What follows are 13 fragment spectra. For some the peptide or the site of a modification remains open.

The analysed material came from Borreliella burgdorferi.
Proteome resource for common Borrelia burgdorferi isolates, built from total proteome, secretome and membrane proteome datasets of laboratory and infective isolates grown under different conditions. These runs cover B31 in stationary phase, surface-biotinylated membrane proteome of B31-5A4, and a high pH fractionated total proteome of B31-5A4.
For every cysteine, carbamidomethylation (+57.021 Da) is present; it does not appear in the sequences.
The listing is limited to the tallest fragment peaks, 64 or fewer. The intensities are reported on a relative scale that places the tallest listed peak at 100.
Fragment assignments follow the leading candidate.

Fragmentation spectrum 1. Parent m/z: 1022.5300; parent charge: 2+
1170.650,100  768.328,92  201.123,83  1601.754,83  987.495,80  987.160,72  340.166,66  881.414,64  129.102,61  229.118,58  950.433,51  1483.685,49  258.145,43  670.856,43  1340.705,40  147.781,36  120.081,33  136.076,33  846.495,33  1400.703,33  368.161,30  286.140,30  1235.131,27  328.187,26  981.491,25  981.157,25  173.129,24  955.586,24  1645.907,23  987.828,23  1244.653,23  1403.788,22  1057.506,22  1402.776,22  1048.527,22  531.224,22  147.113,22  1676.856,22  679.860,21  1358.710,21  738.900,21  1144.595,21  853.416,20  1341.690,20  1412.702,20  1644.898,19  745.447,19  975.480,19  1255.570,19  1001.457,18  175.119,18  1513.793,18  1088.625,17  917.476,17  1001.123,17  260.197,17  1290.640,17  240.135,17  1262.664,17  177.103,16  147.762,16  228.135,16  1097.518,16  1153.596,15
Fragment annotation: none made
Candidates: none found

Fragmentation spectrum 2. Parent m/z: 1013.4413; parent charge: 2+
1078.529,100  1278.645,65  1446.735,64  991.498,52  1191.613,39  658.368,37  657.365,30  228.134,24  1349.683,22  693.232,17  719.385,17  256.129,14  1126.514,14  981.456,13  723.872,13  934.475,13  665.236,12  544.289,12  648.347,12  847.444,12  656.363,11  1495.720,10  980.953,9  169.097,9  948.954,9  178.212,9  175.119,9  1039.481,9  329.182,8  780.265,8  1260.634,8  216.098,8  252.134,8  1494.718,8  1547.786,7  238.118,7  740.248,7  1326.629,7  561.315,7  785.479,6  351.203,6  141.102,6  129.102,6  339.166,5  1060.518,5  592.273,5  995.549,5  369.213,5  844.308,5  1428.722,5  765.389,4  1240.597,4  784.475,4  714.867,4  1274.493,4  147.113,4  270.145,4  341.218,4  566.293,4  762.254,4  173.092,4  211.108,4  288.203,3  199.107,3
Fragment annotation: none made
Candidates: unknown

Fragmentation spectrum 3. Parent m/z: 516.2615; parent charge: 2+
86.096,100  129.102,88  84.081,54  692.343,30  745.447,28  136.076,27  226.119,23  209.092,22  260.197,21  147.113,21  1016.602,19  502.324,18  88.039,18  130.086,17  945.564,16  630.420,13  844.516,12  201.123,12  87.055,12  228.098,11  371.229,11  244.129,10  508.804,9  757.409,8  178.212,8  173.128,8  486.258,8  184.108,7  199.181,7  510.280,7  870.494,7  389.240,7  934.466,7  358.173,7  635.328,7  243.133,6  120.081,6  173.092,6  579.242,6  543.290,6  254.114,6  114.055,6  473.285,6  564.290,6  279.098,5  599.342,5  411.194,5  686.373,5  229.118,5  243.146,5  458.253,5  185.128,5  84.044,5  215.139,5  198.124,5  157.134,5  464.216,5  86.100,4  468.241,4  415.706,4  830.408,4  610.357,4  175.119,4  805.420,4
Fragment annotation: y1 = 147.113, y2 = 260.197, b2 = 244.129, b4 = 458.253, y1-H2O = 129.102, y1-NH3 = 130.086, b2-H2O = 226.119, immonium K-NH3 = 84.081, immonium L/I = 86.096, immonium D = 88.039, immonium Y = 136.076
Candidates:
1. KDITY[Phospho]AIK: 0.70
2. KDIT[Phospho]YAIK: 0.30
Same sequence; the site is what is uncertain.

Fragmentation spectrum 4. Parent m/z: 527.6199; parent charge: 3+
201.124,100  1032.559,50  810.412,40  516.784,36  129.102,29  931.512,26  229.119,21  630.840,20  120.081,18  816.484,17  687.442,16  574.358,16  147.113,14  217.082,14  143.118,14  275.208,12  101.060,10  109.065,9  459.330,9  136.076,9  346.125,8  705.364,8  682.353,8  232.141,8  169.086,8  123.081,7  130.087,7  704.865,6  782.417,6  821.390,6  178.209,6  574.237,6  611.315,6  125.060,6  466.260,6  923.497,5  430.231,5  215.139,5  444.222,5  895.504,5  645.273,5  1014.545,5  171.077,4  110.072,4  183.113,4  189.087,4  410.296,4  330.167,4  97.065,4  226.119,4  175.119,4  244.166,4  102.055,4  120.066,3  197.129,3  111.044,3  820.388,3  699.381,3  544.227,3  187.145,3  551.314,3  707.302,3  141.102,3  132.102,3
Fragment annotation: y1 = 147.113, y2 = 275.208, y4 = 459.330, y5 = 574.358, y6 = 687.442, y7 = 816.484, y8 = 931.512, y8(2+) = 466.260, y1-H2O = 129.102, y1-NH3 = 130.087, immonium E = 102.055
Candidates:
1. S[Phospho]AKAIVDEIDAIKK: 0.99
Chemical formula: C66H118N17O25P
Intensity explained: 22%

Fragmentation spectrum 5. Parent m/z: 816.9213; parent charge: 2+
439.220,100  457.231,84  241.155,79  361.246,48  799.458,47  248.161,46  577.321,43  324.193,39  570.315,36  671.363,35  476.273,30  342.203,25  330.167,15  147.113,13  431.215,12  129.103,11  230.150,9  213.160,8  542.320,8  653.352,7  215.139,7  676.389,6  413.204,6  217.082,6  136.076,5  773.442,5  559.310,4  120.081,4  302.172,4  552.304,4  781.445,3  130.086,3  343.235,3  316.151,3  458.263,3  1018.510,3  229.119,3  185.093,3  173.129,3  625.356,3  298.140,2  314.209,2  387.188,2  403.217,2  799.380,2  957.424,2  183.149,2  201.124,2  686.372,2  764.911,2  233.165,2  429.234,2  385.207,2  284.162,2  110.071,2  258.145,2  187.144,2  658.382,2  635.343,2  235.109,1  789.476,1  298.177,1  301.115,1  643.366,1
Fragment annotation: y1 = 147.113, y2 = 248.161, y3 = 361.246, b2 = 229.119, b4 = 457.231, b5 = 570.315, y1-H2O = 129.103, y1-NH3 = 130.086, y2-H2O = 230.150, y3-H2O = 343.235, b4-H2O = 439.220, b5-H2O = 552.304, b6-H3PO4 = 653.352, a2 = 201.124, a3 = 316.151, a4 = 429.234, a5 = 542.320, int. IT-CO = 187.144, int. IV = 213.160, int. IT = 215.139, int. N[Deamidated]II = 342.203
Candidates:
1. IN[Deamidated]N[Deamidated]IIT[Phospho]IVKT[Phospho]ITK: 0.95
Chemical formula: C67H123N15O27P2
Intensity explained: 52%

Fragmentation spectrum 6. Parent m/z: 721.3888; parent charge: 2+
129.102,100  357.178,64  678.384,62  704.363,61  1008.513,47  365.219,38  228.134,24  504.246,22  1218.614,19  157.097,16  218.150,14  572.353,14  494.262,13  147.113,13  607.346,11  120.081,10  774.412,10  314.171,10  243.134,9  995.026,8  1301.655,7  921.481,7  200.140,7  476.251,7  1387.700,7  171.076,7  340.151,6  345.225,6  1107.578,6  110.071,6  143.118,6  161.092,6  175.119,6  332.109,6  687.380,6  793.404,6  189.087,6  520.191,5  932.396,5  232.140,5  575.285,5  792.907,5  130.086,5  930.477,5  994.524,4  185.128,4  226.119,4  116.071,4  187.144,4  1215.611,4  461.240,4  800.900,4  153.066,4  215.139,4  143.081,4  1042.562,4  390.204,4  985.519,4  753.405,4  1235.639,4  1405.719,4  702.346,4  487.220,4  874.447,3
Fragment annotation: none made
Candidates: no confident match

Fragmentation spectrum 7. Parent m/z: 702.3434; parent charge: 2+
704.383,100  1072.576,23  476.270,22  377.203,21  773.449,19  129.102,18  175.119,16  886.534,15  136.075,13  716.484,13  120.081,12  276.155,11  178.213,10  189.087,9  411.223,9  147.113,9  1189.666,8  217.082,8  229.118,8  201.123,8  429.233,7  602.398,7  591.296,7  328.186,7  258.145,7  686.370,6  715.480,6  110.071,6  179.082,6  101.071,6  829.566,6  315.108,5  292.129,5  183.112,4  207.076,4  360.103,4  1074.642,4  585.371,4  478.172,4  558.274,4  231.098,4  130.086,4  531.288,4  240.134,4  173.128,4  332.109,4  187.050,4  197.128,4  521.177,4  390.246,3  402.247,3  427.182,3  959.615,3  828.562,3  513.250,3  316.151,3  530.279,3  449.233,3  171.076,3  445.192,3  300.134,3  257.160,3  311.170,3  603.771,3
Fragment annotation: y1 = 147.113, y2 = 276.155, y4 = 476.270, y5 = 591.296, y6 = 704.383, y1-H2O = 129.102, y1-NH3 = 130.086, y2-H2O = 258.145, y6-H2O = 686.370, b3-H3PO4 = 311.170, int. LN[Deamidated]S = 316.151, int. LN[Deamidated]SL = 429.233, int. N[Deamidated]SLE = 445.192, immonium Q = 101.071, immonium Y = 136.075
Candidates:
1. S[Phospho]QIKYLN[Deamidated]SLEK: 0.85
2. SQIKY[Phospho]LN[Deamidated]SLEK: 0.15
Same sequence; the site is what is uncertain.
Chemical formula: C59H99N14O23P
Intensity explained: 40%

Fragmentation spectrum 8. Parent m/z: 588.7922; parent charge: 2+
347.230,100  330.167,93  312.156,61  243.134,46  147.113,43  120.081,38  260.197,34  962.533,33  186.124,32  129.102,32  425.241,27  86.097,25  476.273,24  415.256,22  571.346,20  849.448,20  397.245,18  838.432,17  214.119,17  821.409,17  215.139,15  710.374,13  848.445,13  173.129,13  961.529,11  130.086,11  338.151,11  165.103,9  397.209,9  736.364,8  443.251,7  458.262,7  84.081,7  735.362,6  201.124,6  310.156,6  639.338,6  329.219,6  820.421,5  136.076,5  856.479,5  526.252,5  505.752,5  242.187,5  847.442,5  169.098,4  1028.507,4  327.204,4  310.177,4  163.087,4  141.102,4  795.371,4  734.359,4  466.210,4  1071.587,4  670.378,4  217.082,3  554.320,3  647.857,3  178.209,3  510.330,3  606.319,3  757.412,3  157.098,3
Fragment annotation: none made
Candidates: none found

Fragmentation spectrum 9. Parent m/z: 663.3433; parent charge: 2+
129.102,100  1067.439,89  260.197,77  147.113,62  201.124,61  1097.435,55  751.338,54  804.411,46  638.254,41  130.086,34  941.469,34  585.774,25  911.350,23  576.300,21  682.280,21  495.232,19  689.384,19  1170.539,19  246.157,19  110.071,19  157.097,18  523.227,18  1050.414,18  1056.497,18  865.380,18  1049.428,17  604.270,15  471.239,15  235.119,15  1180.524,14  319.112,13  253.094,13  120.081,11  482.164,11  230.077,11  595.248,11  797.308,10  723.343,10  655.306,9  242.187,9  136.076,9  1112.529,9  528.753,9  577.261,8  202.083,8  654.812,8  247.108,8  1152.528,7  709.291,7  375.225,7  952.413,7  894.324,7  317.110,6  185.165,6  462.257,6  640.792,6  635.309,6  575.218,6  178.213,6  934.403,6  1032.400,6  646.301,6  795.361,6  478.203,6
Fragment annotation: y1 = 147.113, y2 = 260.197, y3 = 375.225, y4 = 462.257, y5 = 576.300, y6 = 689.384, b2 = 242.187, y1-H2O = 129.102, y1-NH3 = 130.086
Candidates:
1. KLNIS[Phospho]LNSDLK at M+1: 0.60
2. KLN[Deamidated]IS[Phospho]LNSDLK: 0.25
The extra dalton could be deamidation or an isotope peak.

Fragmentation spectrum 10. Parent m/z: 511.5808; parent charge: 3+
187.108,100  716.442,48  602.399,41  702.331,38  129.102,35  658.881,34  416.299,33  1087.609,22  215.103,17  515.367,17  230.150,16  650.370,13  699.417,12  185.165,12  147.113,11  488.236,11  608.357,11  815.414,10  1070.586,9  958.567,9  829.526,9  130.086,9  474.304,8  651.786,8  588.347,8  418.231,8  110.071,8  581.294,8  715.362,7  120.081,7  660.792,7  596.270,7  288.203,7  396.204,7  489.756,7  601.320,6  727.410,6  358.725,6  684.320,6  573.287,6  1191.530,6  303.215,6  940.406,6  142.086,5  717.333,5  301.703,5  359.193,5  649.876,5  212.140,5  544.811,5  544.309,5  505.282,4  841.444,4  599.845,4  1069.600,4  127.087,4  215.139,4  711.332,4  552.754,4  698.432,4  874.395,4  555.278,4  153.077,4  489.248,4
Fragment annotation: none made
Candidates: no reliable match

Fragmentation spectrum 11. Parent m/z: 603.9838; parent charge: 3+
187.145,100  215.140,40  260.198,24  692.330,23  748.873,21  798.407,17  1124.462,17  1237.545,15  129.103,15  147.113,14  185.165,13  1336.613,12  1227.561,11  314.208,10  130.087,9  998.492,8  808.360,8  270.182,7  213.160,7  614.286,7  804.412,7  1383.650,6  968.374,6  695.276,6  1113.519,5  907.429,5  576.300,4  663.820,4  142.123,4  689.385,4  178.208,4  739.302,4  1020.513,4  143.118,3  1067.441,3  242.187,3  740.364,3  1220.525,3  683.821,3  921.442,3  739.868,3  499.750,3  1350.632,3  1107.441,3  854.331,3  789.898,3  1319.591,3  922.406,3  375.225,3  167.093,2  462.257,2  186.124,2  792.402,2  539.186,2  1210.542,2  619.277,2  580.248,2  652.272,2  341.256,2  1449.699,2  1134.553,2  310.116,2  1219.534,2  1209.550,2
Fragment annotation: none made
Candidates: unassigned

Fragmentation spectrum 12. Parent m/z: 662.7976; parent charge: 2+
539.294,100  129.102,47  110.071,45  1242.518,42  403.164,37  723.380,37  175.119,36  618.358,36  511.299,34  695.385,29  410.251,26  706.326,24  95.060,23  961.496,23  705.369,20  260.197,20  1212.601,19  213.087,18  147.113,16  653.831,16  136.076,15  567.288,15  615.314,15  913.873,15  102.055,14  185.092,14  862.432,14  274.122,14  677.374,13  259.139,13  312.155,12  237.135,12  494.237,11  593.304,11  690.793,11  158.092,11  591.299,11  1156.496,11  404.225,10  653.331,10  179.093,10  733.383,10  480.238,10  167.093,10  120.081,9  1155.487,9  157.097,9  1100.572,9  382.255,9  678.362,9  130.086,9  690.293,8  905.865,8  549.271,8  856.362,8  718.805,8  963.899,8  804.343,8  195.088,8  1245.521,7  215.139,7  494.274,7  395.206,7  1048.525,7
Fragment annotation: none made
Candidates: no reliable match

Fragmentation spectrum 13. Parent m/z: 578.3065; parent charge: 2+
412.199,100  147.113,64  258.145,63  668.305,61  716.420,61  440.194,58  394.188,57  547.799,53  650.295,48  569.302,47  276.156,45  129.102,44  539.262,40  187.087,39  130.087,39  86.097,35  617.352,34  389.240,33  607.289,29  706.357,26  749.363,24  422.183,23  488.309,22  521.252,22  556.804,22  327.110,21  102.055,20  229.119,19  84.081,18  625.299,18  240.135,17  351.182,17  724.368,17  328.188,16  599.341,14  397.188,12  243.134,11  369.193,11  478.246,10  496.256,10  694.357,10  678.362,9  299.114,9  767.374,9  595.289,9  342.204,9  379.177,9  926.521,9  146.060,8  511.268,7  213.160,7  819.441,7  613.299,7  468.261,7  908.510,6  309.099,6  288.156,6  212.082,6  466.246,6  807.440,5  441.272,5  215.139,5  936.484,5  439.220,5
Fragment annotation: y1 = 147.113, y4 = 488.309, y5 = 617.352, b4 = 539.262, b5 = 668.305, y1-H2O = 129.102, y1-NH3 = 130.087, y5-H2O = 599.341, b4-H2O = 521.252, b5-H2O = 650.295, b7-NH3(2+) = 440.194, a4 = 511.268, precursor-H2O(2+) = 569.302, int. LDI = 342.204, immonium K-NH3 = 84.081, immonium L/I = 86.097, immonium E = 102.055
Candidates:
1. KKT[Phospho]TELDIK: 0.70
2. KKTT[Phospho]ELDIK: 0.25
Same sequence; the site is what is uncertain.